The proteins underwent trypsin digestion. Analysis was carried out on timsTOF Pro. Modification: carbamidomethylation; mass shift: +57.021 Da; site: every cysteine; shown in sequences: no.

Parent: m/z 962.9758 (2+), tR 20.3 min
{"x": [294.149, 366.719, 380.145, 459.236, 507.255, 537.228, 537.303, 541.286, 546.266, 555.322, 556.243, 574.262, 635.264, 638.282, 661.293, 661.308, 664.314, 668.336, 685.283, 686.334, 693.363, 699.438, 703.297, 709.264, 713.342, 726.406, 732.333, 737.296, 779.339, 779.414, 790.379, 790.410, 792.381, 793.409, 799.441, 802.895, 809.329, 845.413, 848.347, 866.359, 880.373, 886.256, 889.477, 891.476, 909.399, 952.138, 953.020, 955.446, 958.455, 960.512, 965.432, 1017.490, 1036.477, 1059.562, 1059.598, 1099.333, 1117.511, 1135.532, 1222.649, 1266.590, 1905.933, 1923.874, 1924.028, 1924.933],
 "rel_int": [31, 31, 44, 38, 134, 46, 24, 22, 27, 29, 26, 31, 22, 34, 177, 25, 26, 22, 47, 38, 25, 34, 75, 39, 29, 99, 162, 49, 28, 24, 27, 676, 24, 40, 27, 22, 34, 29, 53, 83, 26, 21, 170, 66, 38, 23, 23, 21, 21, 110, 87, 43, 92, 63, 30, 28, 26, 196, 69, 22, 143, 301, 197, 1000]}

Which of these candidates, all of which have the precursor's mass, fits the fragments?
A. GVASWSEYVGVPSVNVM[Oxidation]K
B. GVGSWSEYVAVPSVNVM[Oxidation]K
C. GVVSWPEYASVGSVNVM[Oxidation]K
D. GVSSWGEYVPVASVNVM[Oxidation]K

Candidate B. b and y ions matched to peaks: 8 for A, 14 for B, 3 for C and 10 for D.

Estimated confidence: 99%
Explained peaks: parent+ (1924.933) | y7+ (790.410) | b11+ (1135.532) | y8+ (889.477) | y4+ (507.255) | y9+ (960.512) | b10+ (1036.477) | b9+ (965.432) | b8+ (866.359) | b7+ (703.297) | y11+ (1222.649) | b8-H2O+ (848.347) | b7-H2O+ (685.283) | SEY internal (380.145) | b6+ (574.262) | y2+ (294.149) | y10+ (1059.598) | a6+ (546.266) | b6-H2O+ (556.243) | b11-H2O+ (1117.511) | y6+ (693.363)
Likely interfering peptide: GETM[Oxidation]SLCLATLAPMEER (2+, m/z 962.94): b6+ (635.264) | y5+ (661.293) | y6+ (732.333) | y7+ (845.413)